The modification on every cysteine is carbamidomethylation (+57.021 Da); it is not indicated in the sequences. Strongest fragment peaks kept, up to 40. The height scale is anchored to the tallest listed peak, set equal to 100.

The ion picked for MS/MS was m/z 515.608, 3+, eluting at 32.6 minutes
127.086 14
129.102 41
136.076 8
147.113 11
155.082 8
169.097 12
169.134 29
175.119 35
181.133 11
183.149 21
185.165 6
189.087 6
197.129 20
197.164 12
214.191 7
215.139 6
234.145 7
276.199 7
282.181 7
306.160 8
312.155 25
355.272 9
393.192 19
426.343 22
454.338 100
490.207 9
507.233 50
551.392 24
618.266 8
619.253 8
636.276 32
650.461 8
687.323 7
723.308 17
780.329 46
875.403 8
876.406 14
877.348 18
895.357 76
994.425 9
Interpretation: KILVPVDGSENSMR, 0.99
Mods: none
Calculated monoisotopic mass: 1543.8028 Da
Share of listed intensity explained: 75%
Cleavages seen: 11 of 13
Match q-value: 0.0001
Residues whose order the peaks leave open: K1-L3
Ions assigned: 169.134 (b3-18^2), 175.119 (y1), 197.129 (int VP), 214.191 (a2), 276.199 (b5^2), 306.160 (y2), 312.155 (int PVD), 355.272 (b3), 393.192 (y3), 426.343 (a4), 454.338 (b4), 490.207 (y4-17), 507.233 (y4), 551.392 (b5), 618.266 (y5-18), 619.253 (y5-17), 636.276 (y5), 650.461 (b6), 723.308 (y6), 780.329 (y7), 877.348 (y8-18), 895.357 (y8), 994.425 (y9)

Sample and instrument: The sample: organism: Metallosphaera javensis; material: whole cells; treatment: none (host monoculture). Digested with trypsin. The fragmentation method was HCD, and the measurements were made on Orbitrap Exploris 480.